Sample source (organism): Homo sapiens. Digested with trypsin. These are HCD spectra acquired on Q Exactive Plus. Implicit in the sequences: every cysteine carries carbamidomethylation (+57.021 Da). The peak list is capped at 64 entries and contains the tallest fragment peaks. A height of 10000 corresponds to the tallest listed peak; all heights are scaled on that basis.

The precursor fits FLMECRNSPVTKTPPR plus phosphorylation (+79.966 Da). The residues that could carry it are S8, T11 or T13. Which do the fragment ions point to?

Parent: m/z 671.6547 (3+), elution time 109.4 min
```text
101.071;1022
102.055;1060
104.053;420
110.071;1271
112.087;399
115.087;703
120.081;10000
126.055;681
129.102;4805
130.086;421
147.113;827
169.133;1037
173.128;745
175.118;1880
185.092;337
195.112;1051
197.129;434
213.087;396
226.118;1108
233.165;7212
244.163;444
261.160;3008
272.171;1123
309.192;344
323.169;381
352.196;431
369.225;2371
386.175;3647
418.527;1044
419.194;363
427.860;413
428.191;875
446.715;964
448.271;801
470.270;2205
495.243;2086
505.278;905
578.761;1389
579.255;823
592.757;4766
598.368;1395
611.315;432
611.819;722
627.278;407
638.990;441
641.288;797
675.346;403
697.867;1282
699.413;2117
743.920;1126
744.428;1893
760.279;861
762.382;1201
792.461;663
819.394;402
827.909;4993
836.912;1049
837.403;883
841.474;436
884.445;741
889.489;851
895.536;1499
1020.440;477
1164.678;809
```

Localized to S8: FLMECRNS(ph)PVTKTPPR. Modification at S8 explains y8++ at 448.271, y6 at 699.413 and y8 at 895.536; modification at T11 does not. Checked against y4 at 470.270, y6 at 699.413 and y8 at 895.536: S8 fits, no fit for T13.

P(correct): 0.99
Fragment annotation:
ion	m/z
y1 +R	175.118
y2 +P	272.171
y3 +P	369.225
y4 +T	470.270
y5 +K	598.368
y6 +T	699.413
y8 +PV	895.536
y8++	448.271
b2 +FL	261.160
b6++	419.194
y3-NH3	352.196
y12-H3PO4++	697.867
y13-H3PO4++	762.382
y14-H3PO4++	827.909
y15-H3PO4++	884.445
b8-H3PO4	1020.440
a2	233.165
p-H3PO4+++	638.990
int PV-CO	169.133
int PP	195.112
int PV	197.129
immonium E	102.055
immonium M	104.053
immonium R-NH3	112.087
immonium F	120.081